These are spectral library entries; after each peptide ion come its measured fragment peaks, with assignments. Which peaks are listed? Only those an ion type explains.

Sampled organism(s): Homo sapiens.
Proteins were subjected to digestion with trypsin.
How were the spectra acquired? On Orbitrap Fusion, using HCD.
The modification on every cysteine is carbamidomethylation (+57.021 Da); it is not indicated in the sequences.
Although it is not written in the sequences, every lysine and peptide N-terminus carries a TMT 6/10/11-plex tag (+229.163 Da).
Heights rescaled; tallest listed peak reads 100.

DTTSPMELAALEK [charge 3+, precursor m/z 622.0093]
157.133 [11.3] int(LA-CO)
185.128 [10.4] int(LA)
201.105 [6.2] int(PM-CO)
215.139 [8.0] int(EL-CO)
229.101 [9.5] int(PM)
230.170 [72.7] tag ion
243.136 [5.1] int(EL)
256.166 [4.8] int(LAA)
261.092 [4.8] int(ME)
345.201 [5.0] b1
358.144 [39.2] int(PME)
376.275 [85.3] y1
446.244 [4.7] b2
487.308 [8.1] y2-H2O
505.317 [97.2] y2
547.292 [21.2] b3
616.312 [49.0] b4-H2O
618.402 [60.2] y3
634.323 [100.0] b4
689.439 [57.0] y4
760.475 [30.5] y5
834.416 [8.8] a6
862.417 [48.5] b6
963.465 [11.4] a7
991.459 [84.6] b7
How sure: 99%

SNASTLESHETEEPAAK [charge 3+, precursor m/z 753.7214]
230.170 [100.0] tag ion
354.139 [4.6] int(ESH)
376.275 [27.7] y1
447.312 [14.5] y2
502.283 [4.9] b3
518.349 [8.5] y3
569.791 [4.8] b9-H2O²⁺
578.792 [8.7] b9²⁺
589.312 [8.4] b4
615.401 [59.7] y4
643.314 [11.9] b10²⁺
672.347 [8.2] b5-H2O
684.830 [6.3] b11-H2O²⁺
690.361 [21.2] b5
693.838 [5.1] b11²⁺
726.435 [5.9] y5-H2O
744.447 [9.6] y5
758.359 [4.3] b12²⁺
803.443 [12.6] b6
873.487 [7.3] y6
932.486 [28.7] b7
974.532 [13.8] y7
1001.512 [10.5] b8-H2O
1019.517 [29.8] b8
1103.574 [8.9] y8
How sure: 99%

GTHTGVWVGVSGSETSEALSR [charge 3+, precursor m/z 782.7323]
159.091 [80.7] Imm-W
175.118 [20.7] y1
230.170 [15.3] tag ion
245.124 [4.9] y2-NH3
258.160 [13.0] int(VW-CO)
262.150 [8.3] y2
263.152 [11.8] b3²⁺
286.155 [9.1] int(VW)
304.670 [11.8] b4-H2O²⁺
313.675 [26.4] b4²⁺
333.181 [48.5] b5-H2O²⁺
342.186 [95.3] b5²⁺
375.231 [5.7] y3
382.715 [7.8] b6-H2O²⁺
388.239 [9.8] b2
391.720 [100.0] b6²⁺
446.271 [19.0] y4
475.752 [7.1] b7-H2O²⁺
484.759 [36.7] b7²⁺
497.300 [7.4] a3
525.297 [25.2] b3
534.294 [26.8] b8²⁺
562.805 [38.6] b9²⁺
626.344 [8.7] b4
662.350 [12.0] y6
683.365 [36.4] b5
763.390 [21.2] y7
892.434 [9.7] y8
940.521 [5.3] a7
968.513 [9.2] b7
979.466 [10.7] y9
1036.491 [34.9] y10
1105.514 [6.6] y11-H2O
1123.519 [70.5] y11
1222.582 [15.5] y12
1261.607 [9.5] y13-H2O
1279.607 [75.8] y13
1378.673 [23.3] y14
1564.749 [7.6] y15
How sure: 99%

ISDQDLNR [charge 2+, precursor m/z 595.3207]
158.092 [14.1] y1-NH3
175.118 [70.8] y1
230.169 [100.0] tag ion
244.092 [6.7] int(DQ)
272.134 [19.0] y2-NH3
289.161 [7.5] y2
315.258 [25.6] a1
343.254 [26.6] b1
385.218 [9.1] y3-NH3
402.244 [73.9] y3
430.285 [11.6] b2
446.148 [9.1] int(SDQD)
517.272 [6.2] y4
545.311 [48.9] b3
586.310 [5.7] parent-H2O²⁺
586.811 [7.9] parent-NH3²⁺
627.318 [7.6] y5-H2O
628.308 [9.2] y5-NH3
645.329 [53.2] y5
673.367 [11.8] b4
770.383 [3.6] b5-H2O
771.373 [5.9] b5-NH3
788.396 [90.2] b5
847.389 [36.1] y7
901.474 [10.2] b6
How sure: 99%

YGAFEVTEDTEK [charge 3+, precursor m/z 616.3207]
120.081 [30.0] Imm-F
183.113 [9.3] int(VT-H2O)
189.087 [3.5] int(DT-CO)
199.071 [3.0] int(DT-H2O)
201.124 [6.0] int(VT)
203.102 [15.9] int(TE-CO)
213.087 [5.4] int(TE-H2O)
217.082 [3.5] int(DT)
227.066 [4.5] int(ED-H2O)
230.170 [36.6] tag ion
231.097 [12.5] int(TE)
245.077 [2.3] int(ED)
277.118 [2.0] int(FE)
328.115 [2.7] int(TED-H2O)
346.125 [5.9] int(TED)
352.193 [1.9] y4-H2O²⁺
376.275 [51.9] y1
393.233 [6.5] b1
450.254 [8.3] b2
487.308 [8.6] y2-H2O
493.300 [10.8] a3
503.278 [3.3] b3-H2O
505.317 [29.6] y2
521.291 [46.5] b3
588.355 [3.9] y3-H2O
606.366 [27.8] y3
640.369 [10.6] a4
668.361 [50.8] b4
703.381 [10.0] y4-H2O
721.393 [26.9] y4
769.406 [21.0] a5
797.402 [100.0] b5
832.425 [7.8] y5-H2O
850.435 [10.2] y5
868.473 [3.8] a6
896.469 [15.5] b6
933.473 [4.5] y6-H2O
951.480 [5.9] y6
979.508 [5.0] b7-H2O
997.509 [2.8] b7
How sure: 99%

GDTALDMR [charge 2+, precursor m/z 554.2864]
157.108 [1.2] y1-H2O
158.092 [8.7] y1-NH3
175.118 [28.7] y1
230.169 [19.3] tag ion
287.193 [2.4] b1
289.131 [8.8] y2-NH3
306.158 [100.0] y2
402.217 [14.7] b2
404.161 [2.4] y3-NH3
421.182 [1.3] y3
475.266 [2.0] a3
485.250 [1.2] b3-H2O
503.266 [8.6] b3
545.279 [1.3] parent-H2O²⁺
546.306 [4.9] a4
556.290 [1.3] b4-H2O
574.302 [19.1] b4
605.308 [1.1] y5
659.394 [3.8] a5
687.386 [8.1] b5
706.355 [8.2] y6
784.399 [1.1] b6-H2O
802.413 [41.0] b6
How sure: 99%